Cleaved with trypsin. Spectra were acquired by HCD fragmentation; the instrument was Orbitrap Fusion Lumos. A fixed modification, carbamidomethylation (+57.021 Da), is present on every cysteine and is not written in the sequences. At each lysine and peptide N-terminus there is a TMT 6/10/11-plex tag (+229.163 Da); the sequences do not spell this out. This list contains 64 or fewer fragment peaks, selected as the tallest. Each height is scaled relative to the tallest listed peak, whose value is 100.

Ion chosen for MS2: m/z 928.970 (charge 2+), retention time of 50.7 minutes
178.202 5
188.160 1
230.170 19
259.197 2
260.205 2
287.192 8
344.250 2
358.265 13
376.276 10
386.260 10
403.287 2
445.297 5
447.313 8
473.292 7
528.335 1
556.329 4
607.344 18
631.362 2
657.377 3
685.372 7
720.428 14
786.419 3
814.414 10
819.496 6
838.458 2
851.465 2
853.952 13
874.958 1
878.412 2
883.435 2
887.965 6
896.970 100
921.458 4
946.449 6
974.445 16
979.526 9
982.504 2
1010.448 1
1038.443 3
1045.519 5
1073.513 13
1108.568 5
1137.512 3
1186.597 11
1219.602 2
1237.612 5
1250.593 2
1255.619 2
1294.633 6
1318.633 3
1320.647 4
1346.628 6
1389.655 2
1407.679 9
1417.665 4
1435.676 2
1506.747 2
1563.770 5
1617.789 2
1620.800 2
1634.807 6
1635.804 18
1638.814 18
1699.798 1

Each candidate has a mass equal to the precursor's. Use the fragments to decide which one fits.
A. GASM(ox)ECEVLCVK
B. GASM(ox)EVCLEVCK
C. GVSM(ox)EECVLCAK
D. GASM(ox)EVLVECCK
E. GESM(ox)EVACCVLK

C, sequence GVSM(ox)EECVLCAK.

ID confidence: confident, 99%
Ion assignments: 376.276 y1+; 447.313 y2+; 607.344 y3+; 720.428 y4+; 819.496 y5+; 979.526 y6+; 1108.568 y7+; 1237.612 y8+; 287.192 b1+; 386.260 b2+; 473.292 b3+; 878.412 b6+; 1038.443 b7+; 1137.512 b8+; 1250.593 b9+; 1219.602 y8-H2O+; 1320.647 y9-CH4SO+; 1407.679 y10-CH4SO+; 1506.747 y11-CH4SO+; 556.329 b4-CH4SO+; 685.372 b5-CH4SO+; 814.414 b6-CH4SO+; 974.445 b7-CH4SO+; 1073.513 b8-CH4SO+; 1186.597 b9-CH4SO+; 1346.628 b10-CH4SO+; 1417.665 b11-CH4SO+; 259.197 a1+; 358.265 a2+; 445.297 a3+; 1010.448 a7+; 896.970 prec-CH4SO++; 230.170 cleaved tag